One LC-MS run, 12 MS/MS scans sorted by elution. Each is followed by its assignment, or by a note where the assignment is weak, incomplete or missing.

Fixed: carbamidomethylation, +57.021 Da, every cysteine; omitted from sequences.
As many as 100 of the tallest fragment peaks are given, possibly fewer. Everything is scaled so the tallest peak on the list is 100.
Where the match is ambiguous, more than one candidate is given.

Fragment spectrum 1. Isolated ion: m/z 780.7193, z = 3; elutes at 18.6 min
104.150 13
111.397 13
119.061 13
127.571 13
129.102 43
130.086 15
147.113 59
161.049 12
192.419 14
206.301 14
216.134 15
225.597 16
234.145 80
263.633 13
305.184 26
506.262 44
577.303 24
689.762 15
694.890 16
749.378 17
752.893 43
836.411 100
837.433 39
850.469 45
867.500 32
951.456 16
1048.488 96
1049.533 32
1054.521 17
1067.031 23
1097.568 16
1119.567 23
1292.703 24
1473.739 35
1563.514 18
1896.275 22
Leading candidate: RSRVAPAEPQEAPDSTAAGGSASK
Match probability: 0.90
Matched peaks: 836.411 = y10, 1048.488 = y12, 234.145 = y2, 147.113 = y1, 850.469 = b8-NH3, 506.262 = y6, 752.893 = b14^2+, 129.102 = y1-H2O, 305.184 = y3, 577.303 = y7, 749.378 = y9, 951.456 = y11, 216.134 = y2-H2O, 130.086 = y1-NH3

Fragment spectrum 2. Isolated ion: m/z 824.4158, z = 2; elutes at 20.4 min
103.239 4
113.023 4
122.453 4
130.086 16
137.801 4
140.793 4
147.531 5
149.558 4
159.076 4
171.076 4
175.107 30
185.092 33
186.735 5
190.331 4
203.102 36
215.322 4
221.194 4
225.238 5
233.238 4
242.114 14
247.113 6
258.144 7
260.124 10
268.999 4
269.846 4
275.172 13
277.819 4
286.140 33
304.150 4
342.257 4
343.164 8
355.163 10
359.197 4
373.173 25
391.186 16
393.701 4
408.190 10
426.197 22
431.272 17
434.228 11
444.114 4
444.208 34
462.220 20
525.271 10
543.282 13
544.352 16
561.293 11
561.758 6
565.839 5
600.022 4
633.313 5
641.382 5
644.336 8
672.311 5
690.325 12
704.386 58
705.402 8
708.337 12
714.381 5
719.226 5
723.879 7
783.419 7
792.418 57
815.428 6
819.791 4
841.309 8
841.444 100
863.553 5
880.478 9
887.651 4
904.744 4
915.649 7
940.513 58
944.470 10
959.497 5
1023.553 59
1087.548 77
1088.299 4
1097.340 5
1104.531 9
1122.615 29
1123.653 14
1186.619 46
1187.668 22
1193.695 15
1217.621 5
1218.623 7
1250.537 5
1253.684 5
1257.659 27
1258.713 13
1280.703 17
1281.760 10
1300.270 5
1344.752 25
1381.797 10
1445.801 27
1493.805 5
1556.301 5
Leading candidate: TTTSAVM[+15.9949]VHCLRQK
Match probability: 0.99
Matched peaks: 841.444 = y6, 1087.548 = y8, 1023.553 = y8-CH4SO, 940.513 = y7, 704.386 = y5, 792.418 = precursor-CH4SO^2+, 1186.619 = y9, 203.102 = b2, 444.208 = b5-H2O, 286.140 = b3-H2O, 185.092 = b2-H2O, 175.107 = a2, 1122.615 = y9-CH4SO, 1257.659 = y10, 373.173 = b4-H2O, 462.220 = b5, 431.272 = y3, 544.352 = y4, 130.086 = y1-NH3, 391.186 = b4, 242.114 = int. TSA-H2O, 275.172 = y2, 543.282 = b6-H2O, 561.293 = b6, 260.124 = int. TSA, 258.144 = y2-NH3, 304.150 = b3, 159.076 = int. SA

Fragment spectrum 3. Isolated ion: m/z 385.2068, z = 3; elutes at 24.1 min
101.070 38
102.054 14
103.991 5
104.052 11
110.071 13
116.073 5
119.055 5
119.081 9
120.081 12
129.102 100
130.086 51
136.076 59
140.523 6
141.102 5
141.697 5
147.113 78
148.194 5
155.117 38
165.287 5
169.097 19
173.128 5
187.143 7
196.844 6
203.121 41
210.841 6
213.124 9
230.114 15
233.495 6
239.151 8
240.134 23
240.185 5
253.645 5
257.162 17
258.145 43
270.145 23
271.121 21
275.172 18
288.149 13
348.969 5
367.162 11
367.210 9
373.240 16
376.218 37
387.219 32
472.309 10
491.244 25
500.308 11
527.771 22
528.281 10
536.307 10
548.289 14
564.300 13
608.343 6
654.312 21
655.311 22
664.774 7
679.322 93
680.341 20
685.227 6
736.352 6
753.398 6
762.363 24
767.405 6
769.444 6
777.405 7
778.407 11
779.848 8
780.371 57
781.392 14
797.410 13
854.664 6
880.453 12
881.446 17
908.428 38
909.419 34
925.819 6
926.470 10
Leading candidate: VMRIYDTQK
Match probability: 0.99
Matched peaks: 129.102 = y1-H2O, 147.113 = y1, 136.076 = imm Y, 130.086 = y1-NH3, 258.145 = y2-NH3, 203.121 = a2, 101.070 = imm Q, 376.218 = y3, 387.219 = b3, 491.244 = y4, 527.771 = y8^2+, 654.312 = y5, 275.172 = y2, 257.162 = y2-H2O, 564.300 = int. MRIY, 500.308 = b4, 104.052 = imm M, 778.407 = b6, 472.309 = a4, 767.405 = y6

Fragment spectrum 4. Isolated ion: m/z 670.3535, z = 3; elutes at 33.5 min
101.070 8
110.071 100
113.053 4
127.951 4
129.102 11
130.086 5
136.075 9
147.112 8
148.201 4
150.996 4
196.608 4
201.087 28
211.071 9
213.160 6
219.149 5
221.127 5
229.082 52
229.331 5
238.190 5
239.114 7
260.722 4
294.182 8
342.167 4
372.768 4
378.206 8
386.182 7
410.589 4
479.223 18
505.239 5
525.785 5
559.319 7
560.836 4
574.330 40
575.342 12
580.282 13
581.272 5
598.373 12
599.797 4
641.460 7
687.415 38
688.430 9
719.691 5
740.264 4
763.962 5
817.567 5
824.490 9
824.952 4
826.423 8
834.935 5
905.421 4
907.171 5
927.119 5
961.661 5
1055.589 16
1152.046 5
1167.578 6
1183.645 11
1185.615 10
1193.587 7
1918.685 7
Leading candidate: [+43.0058]-NAIHTFVQSGSHLAAREK
Match probability: 0.90
Matched peaks: 110.071 = imm H, 574.330 = y5, 687.415 = y6, 580.282 = b5, 129.102 = y1-H2O, 824.490 = y7, 826.423 = b7, 147.112 = y1, 101.070 = imm Q, 386.182 = int. HTF, 130.086 = y1-NH3

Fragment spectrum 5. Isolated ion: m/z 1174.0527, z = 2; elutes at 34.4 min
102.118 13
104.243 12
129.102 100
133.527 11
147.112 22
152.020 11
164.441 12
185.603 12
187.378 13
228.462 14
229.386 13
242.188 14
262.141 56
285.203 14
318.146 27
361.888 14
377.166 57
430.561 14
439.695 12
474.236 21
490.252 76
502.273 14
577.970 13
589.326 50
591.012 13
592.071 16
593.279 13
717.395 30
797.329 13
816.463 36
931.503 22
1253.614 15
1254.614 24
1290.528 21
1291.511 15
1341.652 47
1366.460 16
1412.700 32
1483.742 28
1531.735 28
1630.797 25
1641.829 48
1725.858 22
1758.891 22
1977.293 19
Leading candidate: IKPGYM[+15.9949]GTAASCYDVQVIDDK
Match probability: 0.90
Matched peaks: 129.102 = y1-H2O, 490.252 = y4, 377.166 = y3, 262.141 = y2, 589.326 = y5, 318.146 = int. PGY, 147.112 = y1, 242.188 = b2

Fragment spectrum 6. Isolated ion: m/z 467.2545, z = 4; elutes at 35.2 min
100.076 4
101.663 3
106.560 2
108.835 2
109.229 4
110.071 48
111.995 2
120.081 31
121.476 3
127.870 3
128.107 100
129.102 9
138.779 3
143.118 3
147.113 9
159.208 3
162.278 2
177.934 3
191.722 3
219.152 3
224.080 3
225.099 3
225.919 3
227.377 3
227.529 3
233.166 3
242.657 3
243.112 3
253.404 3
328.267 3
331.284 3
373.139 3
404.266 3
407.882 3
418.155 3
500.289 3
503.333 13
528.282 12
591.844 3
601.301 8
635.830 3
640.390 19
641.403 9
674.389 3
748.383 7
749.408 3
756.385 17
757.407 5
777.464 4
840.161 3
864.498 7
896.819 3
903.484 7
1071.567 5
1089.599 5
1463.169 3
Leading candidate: [+42.0106]-LSRELDFVSHHVRTK
Match probability: 0.90
Matched peaks: 128.107 = a1, 110.071 = imm H, 120.081 = imm F, 640.390 = y5, 756.385 = b6, 503.333 = y4, 528.282 = b4, 129.102 = y1-H2O, 147.113 = y1, 864.498 = y7, 1071.567 = b9-H2O, 777.464 = y6, 225.099 = int. SH, 500.289 = a4, 404.266 = y3

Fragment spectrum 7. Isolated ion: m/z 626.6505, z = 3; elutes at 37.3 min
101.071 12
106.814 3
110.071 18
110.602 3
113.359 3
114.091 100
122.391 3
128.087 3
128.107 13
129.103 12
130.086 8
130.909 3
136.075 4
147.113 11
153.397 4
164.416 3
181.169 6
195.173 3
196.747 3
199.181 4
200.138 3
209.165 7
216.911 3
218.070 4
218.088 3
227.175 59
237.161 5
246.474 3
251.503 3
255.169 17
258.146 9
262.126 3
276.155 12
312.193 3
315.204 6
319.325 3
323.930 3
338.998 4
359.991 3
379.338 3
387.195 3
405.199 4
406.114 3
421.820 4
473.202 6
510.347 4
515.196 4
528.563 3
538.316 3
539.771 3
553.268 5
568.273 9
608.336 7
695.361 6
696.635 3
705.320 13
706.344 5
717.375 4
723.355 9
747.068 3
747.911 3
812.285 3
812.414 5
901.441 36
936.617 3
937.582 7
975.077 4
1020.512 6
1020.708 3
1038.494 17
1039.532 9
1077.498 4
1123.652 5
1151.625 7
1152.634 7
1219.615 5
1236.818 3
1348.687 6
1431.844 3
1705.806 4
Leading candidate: [+42.0106]-VLGSQEALHPVHYEEK
Match probability: 0.99
Matched peaks: 114.091 = a1, 227.175 = a2, 901.441 = y7, 110.071 = imm H, 1038.494 = y8, 255.169 = b2, 705.320 = y5, 129.103 = y1-H2O, 276.155 = y2, 101.071 = imm Q, 147.113 = y1, 258.146 = y2-H2O, 130.086 = y1-NH3, 237.161 = b2-H2O, 136.075 = imm Y, 405.199 = y3, 312.193 = b3, 387.195 = y3-H2O

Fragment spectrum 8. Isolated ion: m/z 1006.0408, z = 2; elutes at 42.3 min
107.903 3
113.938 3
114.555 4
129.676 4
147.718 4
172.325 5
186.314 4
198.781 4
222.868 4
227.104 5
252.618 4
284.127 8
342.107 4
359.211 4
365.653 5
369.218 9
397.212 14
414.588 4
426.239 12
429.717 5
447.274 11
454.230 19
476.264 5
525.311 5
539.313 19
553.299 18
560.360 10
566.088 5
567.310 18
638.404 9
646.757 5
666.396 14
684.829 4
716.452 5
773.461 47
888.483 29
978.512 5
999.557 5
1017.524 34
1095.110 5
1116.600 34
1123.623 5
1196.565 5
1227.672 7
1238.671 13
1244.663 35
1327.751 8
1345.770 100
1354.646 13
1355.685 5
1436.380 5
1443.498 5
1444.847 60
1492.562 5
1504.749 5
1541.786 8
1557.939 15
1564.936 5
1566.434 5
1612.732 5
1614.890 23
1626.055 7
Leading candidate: IGPEGLVTQVEN[+0.9840]GGVLGSRK
Match probability: 0.99
Matched peaks: 773.461 = y8, 1244.663 = y12, 1017.524 = y10, 1116.600 = y11, 888.483 = y9, 1614.890 = y16, 454.230 = b5, 567.310 = b6, 397.212 = b4, 447.274 = y4, 560.360 = y5, 284.127 = int. GPE, 716.452 = y7

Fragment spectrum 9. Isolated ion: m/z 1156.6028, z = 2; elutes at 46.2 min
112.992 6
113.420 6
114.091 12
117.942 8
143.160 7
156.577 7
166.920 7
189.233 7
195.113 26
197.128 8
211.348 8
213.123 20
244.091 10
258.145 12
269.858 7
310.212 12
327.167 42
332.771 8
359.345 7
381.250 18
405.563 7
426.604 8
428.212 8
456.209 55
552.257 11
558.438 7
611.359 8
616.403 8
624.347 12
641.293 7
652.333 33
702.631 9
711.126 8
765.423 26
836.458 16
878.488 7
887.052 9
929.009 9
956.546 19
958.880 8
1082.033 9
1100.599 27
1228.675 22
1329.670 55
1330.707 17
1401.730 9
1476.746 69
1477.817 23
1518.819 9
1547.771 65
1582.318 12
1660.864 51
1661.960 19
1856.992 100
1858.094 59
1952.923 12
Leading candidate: [+42.0106]-VANEPVLAFTQGSPERDALQK
Match probability: 0.90
Matched peaks: 1856.992 = y17, 1476.746 = y13, 1547.771 = y14, 456.209 = b4, 1329.670 = y12, 1660.864 = y15, 327.167 = b3, 652.333 = b6, 765.423 = b7, 195.113 = b2-H2O, 213.123 = b2, 381.250 = int. PVLA, 836.458 = b8, 310.212 = int. PVL, 114.091 = a1, 258.145 = y2-NH3, 929.009 = y17^2+, 428.212 = a4, 197.128 = int. PV

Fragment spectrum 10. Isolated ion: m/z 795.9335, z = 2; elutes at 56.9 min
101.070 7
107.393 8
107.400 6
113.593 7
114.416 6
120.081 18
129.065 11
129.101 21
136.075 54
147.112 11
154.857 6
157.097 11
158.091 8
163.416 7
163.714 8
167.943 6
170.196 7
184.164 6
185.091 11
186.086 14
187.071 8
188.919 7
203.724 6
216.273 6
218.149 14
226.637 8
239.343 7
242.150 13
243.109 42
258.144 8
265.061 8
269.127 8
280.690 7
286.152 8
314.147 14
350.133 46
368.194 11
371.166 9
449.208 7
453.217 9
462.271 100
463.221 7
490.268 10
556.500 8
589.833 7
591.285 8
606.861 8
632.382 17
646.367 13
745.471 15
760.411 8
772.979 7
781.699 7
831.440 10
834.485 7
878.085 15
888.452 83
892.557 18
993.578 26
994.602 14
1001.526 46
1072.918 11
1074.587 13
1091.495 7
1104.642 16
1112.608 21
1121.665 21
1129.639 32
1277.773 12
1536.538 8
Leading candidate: GANAGVQTFLGIPFAK
Match probability: 0.99
Matched peaks: 462.271 = y4, 243.109 = b3, 993.578 = y9, 129.101 = y1-H2O, 120.081 = imm F, 632.382 = y6, 745.471 = y7, 218.149 = y2, 314.147 = b4, 147.112 = y1, 129.065 = b2, 490.268 = int. QTFL, 371.166 = b5, 286.152 = a4, 101.070 = a2

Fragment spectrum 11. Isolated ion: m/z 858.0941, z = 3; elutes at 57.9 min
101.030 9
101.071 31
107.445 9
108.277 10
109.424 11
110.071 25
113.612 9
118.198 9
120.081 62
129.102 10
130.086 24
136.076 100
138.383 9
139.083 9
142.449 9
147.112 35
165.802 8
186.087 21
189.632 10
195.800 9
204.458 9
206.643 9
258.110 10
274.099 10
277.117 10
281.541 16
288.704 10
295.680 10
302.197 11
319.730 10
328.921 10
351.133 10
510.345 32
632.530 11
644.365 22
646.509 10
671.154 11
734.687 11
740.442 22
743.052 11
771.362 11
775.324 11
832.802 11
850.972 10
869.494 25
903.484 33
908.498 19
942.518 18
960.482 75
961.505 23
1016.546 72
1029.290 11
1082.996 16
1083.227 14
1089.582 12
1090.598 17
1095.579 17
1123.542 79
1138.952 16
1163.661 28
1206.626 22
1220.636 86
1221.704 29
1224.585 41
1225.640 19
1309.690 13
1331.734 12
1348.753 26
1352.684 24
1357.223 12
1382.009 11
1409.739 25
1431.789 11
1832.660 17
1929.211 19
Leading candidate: [+42.0106]-EFDRVTLGYTQGFFETEHLLK
Match probability: 0.90
Matched peaks: 136.076 = imm Y, 1220.636 = y10, 1123.542 = b9, 960.482 = b8, 1016.546 = y8, 120.081 = imm F, 1224.585 = b10, 147.112 = y1, 510.345 = y4, 101.071 = imm Q, 110.071 = imm H, 130.086 = y1-NH3, 740.442 = y6, 186.087 = int. QG, 129.102 = y1-H2O, 277.117 = int. FE

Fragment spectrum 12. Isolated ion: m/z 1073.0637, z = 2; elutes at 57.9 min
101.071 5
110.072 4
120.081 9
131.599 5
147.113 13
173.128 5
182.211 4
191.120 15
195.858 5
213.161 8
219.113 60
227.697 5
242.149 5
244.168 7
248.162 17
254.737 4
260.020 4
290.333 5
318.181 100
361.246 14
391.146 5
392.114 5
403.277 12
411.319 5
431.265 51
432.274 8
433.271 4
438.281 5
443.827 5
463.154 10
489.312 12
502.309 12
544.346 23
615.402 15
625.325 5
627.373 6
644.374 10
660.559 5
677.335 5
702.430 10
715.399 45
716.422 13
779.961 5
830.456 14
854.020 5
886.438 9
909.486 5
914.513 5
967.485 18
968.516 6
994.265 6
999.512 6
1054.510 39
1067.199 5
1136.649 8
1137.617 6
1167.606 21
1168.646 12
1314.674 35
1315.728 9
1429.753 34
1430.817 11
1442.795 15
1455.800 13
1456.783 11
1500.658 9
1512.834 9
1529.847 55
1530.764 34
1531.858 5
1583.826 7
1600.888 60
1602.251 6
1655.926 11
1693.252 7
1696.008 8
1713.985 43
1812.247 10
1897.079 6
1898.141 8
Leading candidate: AFVILASQ[+0.9840]FLSHDPEQLTK
Match probability: 0.70
Alternatives: AFVILASQFLSHDPEQLTK with an M+1 precursor (0.30)
The 1 Da shift has two readings: isotope or deamidation.
Matched peaks under the best match: 318.181 = b3, 219.113 = b2, 431.265 = b4, 715.399 = y6, 1054.510 = y9, 1314.674 = y11, 1530.764 = y13, 544.346 = b5, 1167.606 = y10, 967.485 = y8, 248.162 = y2, 191.120 = a2, 361.246 = y3, 147.113 = y1, 489.312 = y4, 702.430 = b7, 1315.728 = b12, 120.081 = imm F, 213.161 = int. VI, 101.071 = imm Q, 242.149 = int. QL, 110.072 = imm H

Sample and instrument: This sample is of Homo sapiens origin. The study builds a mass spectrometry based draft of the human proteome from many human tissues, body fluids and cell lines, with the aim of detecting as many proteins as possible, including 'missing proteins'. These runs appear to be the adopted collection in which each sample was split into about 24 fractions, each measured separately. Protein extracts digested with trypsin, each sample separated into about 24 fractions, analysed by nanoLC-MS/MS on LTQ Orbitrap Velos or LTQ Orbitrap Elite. The peptides result from digestion with trypsin. Fragmented using HCD.